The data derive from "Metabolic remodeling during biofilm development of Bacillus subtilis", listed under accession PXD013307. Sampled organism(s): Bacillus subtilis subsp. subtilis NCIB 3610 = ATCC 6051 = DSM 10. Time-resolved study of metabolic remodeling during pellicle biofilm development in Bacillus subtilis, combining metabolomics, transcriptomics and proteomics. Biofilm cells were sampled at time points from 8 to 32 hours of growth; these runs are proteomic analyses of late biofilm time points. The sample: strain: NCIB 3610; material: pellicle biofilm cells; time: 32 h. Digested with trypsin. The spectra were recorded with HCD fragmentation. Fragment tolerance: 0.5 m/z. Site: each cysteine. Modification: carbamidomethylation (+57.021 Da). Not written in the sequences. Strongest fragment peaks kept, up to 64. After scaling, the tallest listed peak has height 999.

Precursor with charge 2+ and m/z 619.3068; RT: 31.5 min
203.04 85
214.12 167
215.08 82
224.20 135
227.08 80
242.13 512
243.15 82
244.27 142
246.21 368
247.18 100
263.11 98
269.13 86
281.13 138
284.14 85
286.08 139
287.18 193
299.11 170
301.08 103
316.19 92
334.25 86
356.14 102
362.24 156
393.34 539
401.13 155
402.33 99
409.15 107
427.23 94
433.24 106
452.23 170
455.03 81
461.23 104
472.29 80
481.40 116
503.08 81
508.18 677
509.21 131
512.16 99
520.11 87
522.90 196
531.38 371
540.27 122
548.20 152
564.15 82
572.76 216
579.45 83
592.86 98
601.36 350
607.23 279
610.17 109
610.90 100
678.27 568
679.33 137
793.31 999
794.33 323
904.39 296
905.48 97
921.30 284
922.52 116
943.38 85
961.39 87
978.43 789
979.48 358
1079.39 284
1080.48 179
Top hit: GTTGQDAVDFVK (99%)
Modified residues: none
Formula: C53H84N14O20
Error: +0.3 ppm
Species: Bacillus subtilis
Observed mass: 1236.599 Da
Residues the ladder does not order: G1-T2, V11-K12
Identified fragments: y2 = 246.21, y3 = 393.34, y4 = 508.18, y5 = 607.23, y6 = 678.27, y7 = 793.31, y8 = 921.30, y8^2 = 461.23, y9 = 978.43, y10 = 1079.39, y10^2 = 540.27, y8-17 = 904.39, y9-17 = 961.39, b4-18 = 299.11, prec-18^2 = 610.17, y4 13C = 509.21, y6 13C = 679.33, y7 13C = 794.33, y8-17 13C = 905.48, y9 13C = 979.48, y10 13C = 1080.48